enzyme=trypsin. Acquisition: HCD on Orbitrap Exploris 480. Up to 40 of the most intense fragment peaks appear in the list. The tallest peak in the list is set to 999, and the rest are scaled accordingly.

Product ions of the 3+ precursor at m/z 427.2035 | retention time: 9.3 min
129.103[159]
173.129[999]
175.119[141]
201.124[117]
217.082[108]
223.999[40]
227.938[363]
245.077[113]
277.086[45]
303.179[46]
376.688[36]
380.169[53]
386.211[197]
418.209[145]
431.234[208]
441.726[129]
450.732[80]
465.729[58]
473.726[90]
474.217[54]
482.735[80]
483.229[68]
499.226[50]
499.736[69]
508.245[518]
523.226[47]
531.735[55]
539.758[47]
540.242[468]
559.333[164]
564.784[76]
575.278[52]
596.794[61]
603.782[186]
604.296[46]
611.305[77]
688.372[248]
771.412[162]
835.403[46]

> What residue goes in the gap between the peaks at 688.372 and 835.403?
The residue mass of methionine (M) with oxidation is 147.035, which matches the gap of 147.031.

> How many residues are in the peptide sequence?
Peptide length = 10 residues.

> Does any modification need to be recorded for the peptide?
Reportable modification: yes; oxidation on M5.

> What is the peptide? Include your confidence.
SLDEM(+15.99)EKQQR
Posterior probability: 0.99
Other contenders: none found

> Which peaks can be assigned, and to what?
y1 = 175.119, y2 = 303.179, y3 = 431.234, y4 = 559.333, y5 = 688.372, y6 = 835.403, y6++ = 418.209, y7++ = 482.735, y8++ = 540.242, y9++ = 596.794, b2 = 201.124, y6-CH4SO = 771.412, y6-CH4SO++ = 386.211, y7-CH4SO++ = 450.732, y7-H2O++ = 473.726, y7-NH3++ = 474.217, y8-CH4SO++ = 508.245, y8-NH3++ = 531.735, y9-CH4SO++ = 564.784, a2 = 173.129, internal DE-CO = 217.082, internal DE = 245.077, internal EM(+15.99) = 277.086